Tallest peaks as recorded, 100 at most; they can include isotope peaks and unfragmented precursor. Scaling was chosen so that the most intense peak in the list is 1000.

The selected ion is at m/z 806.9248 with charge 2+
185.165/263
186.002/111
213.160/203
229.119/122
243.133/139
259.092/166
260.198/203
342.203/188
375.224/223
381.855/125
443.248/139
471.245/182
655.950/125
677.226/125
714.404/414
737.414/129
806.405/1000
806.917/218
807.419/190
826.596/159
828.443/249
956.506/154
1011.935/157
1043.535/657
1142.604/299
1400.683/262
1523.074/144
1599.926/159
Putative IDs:
1. VLEEVSQNPELDIK | 0.99
Elemental formula: C70H117N17O26; Calculated mass: 1611.8356 Da; Precursor mass error: -0.3 ppm; Explained intensity: 59%; Backbone bonds with an ion: 9 of 13; Species: Chaetomium thermophilum; Measured neutral mass: 1611.835 Da
Interpreted peaks: y2 260.20, y3 375.22, y6 714.40, y7 828.44, y8 956.51, y9 1043.54, y10 1142.60, y12 1400.68, b2 213.16, b3 342.20, b4 471.25, a2 185.17, a4 443.25, EV internal 229.12, LE internal 243.13, EE internal 259.09

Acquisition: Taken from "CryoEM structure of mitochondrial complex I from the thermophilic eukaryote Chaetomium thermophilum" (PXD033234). The biological source of the sample is Thermochaetoides thermophila. Sample details: material: purified mitochondrial complex I. Digestion enzyme: trypsin. The mass spectrometer used was Orbitrap Fusion Lumos, with HCD as the fragmentation method.